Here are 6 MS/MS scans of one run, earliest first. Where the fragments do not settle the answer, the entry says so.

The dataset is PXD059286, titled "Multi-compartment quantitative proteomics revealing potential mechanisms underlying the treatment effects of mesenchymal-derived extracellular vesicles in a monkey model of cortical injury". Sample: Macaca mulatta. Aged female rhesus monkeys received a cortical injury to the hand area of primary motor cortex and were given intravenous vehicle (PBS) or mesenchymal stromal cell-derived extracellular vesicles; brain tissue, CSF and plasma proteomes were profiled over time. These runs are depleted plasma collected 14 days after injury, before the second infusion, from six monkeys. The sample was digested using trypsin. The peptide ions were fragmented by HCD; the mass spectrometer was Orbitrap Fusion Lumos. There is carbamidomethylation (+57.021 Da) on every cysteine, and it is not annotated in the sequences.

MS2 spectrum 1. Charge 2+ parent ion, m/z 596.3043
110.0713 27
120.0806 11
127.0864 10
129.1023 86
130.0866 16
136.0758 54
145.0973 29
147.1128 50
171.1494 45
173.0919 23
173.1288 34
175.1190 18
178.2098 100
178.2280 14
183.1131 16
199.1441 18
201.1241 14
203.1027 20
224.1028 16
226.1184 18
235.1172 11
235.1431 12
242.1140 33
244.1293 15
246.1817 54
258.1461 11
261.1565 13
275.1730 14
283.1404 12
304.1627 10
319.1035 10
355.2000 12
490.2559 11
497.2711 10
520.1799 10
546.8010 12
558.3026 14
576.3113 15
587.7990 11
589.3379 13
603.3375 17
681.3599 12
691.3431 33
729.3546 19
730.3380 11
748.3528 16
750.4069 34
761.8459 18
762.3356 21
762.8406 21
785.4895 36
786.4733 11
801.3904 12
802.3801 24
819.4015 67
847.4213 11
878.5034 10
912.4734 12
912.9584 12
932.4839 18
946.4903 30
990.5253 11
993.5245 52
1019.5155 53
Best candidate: ATSIQDW(+15.99)VQK, 75%
Observed mass: 1190.594 Da
Ion assignments:
y1	147.1128
y2	275.1730
y4	576.3113
y5	691.3431
y6	819.4015
y7	932.4839
y8	1019.5155
b2	173.0919
y1-H2O	129.1023
y1-NH3	130.0866
y2-NH3	258.1461
y4-H2O	558.3026
y6-H2O	801.3904
y6-NH3	802.3801
b3-H2O	242.1140
b4-H2O	355.2000
a2	145.0973

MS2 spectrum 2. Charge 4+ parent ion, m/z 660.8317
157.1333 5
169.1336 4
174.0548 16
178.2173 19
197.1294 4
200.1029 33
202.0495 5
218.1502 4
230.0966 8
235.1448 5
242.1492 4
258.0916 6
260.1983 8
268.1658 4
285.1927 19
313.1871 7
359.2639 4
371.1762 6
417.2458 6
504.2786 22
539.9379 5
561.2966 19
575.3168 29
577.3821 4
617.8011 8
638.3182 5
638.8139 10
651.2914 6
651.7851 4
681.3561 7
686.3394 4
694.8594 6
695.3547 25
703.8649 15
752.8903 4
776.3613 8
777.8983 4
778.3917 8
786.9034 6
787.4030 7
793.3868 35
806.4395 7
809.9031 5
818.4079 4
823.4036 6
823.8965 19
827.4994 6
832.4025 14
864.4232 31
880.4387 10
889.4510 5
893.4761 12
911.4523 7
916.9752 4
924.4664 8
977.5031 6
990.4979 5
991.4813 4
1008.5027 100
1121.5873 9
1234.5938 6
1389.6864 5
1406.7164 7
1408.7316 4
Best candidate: QYQGHLAVTTHGLPCLAW(+31.99)ASAQAK, 40%
Observed mass: 2639.298 Da
Ion assignments:
y2	218.1502
y4	417.2458
y5	504.2786
y6	575.3168
y7	793.3868
y8	864.4232
y9	977.5031
y11	1234.5938
y11++	617.8011
b13	1406.7164
b13++	703.8649
b15++	832.4025
b17++	924.4664
y7-NH3	776.3613
b8-NH3	880.4387
b12-H2O++	638.3182
b12-NH3++	638.8139
b13-NH3	1389.6864
b13-H2O++	694.8594
b13-NH3++	695.3547
b15-H2O++	823.4036
b15-NH3++	823.8965
int. AQ	200.1029
int. PC-CO	230.0966
int. PC	258.0916
int. GLP	268.1658
int. LPC	371.1762

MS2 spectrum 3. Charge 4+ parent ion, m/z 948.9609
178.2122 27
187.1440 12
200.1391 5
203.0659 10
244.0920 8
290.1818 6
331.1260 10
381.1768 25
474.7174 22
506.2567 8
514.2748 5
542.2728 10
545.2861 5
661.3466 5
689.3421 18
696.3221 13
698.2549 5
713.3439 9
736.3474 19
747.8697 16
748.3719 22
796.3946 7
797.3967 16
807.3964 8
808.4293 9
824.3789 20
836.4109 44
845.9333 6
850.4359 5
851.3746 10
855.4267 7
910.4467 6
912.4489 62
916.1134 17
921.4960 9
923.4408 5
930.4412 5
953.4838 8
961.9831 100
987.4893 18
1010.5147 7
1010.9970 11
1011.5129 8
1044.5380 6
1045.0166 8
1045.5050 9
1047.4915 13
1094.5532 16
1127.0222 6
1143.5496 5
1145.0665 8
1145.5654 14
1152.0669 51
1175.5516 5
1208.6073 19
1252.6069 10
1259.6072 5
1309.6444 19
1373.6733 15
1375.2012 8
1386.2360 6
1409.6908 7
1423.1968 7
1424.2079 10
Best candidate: TLDPERLGQEGVQREDVPPADLSDQVPDTESETR(+14.02), 25%; alternatively TLDPERLGQEGVQREDVPPADLSDQVPDTESE(+14.02)TR, 15%
The site of the modification is ambiguous.
Observed mass: 3791.814 Da
Ion assignments, assuming the first:
y2	290.1818
y4	506.2567
y6	736.3474
y7	851.3746
y8++	474.7174
y9	1047.4915
y10	1175.5516
b16++	912.4489
b17++	961.9831
b20++	1094.5532
b21++	1152.0669
b22++	1208.6073
b24++	1309.6444
b25++	1373.6733
b25+++	916.1134
b26++	1423.1968
b15-H2O++	845.9333
b21-NH3++	1143.5496
a2	187.1440
int. SD	203.0659
int. DQ	244.0920
int. SDQ	331.1260
int. PPAD	381.1768

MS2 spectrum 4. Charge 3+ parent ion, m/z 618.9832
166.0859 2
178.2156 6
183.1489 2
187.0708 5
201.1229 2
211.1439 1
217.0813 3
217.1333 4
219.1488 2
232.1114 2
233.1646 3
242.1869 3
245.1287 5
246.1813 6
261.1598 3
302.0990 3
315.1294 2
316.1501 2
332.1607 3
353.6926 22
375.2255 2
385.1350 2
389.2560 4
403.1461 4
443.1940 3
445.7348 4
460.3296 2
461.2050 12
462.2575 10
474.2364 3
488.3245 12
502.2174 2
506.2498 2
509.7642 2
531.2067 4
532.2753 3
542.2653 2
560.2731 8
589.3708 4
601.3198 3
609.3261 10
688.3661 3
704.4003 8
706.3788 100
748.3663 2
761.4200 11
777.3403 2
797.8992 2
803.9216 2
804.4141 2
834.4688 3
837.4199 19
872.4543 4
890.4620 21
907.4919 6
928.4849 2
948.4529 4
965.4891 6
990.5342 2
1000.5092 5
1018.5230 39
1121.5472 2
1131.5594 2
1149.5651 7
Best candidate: KLFVTN(+0.98)GEQMPFSEVK, 99%
Modifications: deamidation on N6 | Chemical formula: C84H131N19O26S | Calculated mass: 1853.9233 Da | Precursor mass error: +2.4 ppm | Intensity explained: 85% | Observed mass: 1853.928 Da
Ion assignments:
y2	246.1813
y3	375.2255
y4	462.2575
y5	609.3261
y6	706.3788
y6++	353.6926
y7	837.4199
b2	242.1869
b3	389.2560
b4	488.3245
b5	589.3708
b6	704.4003
b7	761.4200
b8	890.4620
b8++	445.7348
b9	1018.5230
b9++	509.7642
b10	1149.5651
y6-H2O	688.3661
y8-NH3	948.4529
y8-H2O++	474.2364
b8-H2O	872.4543
b9-H2O	1000.5092
b10-H2O	1131.5594
a4	460.3296
a9	990.5342
int. GE	187.0708
int. VT	201.1229
int. TN(+0.98)	217.0813
int. PF-CO	217.1333
int. LF-CO	233.1646
int. PF	245.1287
int. LF	261.1598
int. N(+0.98)GE	302.0990
int. GEQ	315.1294
int. VTN(+0.98)	316.1501
int. PFS	332.1607
int. TN(+0.98)GE	403.1461
int. PFSE	461.2050
int. PFSEV	560.2731

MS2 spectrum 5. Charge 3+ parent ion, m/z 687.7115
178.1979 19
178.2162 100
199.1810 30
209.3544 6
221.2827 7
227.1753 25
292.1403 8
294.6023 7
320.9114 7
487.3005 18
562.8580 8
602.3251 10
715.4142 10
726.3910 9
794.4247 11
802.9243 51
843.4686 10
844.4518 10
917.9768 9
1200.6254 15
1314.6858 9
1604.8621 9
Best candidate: ILMVPGHLDEIQLDIQAR, 90%
Modifications: none | Chemical formula: C91H153N25O27S | Calculated mass: 2060.1088 Da | Precursor mass error: +1.9 ppm | Intensity explained: 51% | Observed mass: 2060.113 Da
Ion assignments:
y4	487.3005
y5	602.3251
y6	715.4142
y7	843.4686
y10	1200.6254
y14++	802.9243
y16++	917.9768
b2	227.1753
b15++	844.4518
a2	199.1810
int. PGH	292.1403

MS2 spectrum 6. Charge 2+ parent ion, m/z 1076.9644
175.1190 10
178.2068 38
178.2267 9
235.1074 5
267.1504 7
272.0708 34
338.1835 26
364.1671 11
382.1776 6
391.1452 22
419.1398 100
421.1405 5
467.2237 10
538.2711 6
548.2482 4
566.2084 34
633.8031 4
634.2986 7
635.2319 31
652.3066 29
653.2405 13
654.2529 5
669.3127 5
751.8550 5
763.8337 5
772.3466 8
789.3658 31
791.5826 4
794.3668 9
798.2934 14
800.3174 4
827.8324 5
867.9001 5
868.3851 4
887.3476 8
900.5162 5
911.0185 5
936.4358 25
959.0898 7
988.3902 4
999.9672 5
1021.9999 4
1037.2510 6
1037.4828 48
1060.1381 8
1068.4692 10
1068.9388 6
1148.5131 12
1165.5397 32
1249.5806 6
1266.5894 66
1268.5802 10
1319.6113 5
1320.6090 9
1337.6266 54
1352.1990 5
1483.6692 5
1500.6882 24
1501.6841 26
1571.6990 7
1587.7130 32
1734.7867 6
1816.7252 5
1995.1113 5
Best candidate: CQ(-17.03)FFSYATQTFHNAEYR, 75%
Observed mass: 2151.914 Da
Ion assignments:
y1	175.1190
y2	338.1835
y3	467.2237
y5	652.3066
y6	789.3658
y7	936.4358
y8	1037.4828
y9	1165.5397
y10	1266.5894
y10++	633.8031
y11	1337.6266
y11++	669.3127
y12	1500.6882
y13	1587.7130
y13++	794.3668
y14	1734.7867
y14++	867.9001
b2	272.0708
b3	419.1398
b4	566.2084
b5	653.2405
b7	887.3476
b8	988.3902
y5-H2O	634.2986
y6-NH3	772.3466
y9-NH3	1148.5131
y11-H2O	1319.6113
y11-NH3	1320.6090
y12-NH3	1483.6692
b5-H2O	635.2319
b6-H2O	798.2934
a3	391.1452
int. FS	235.1074
int. FFS-H2O	364.1671
int. FFS	382.1776
y12 iso1	1501.6841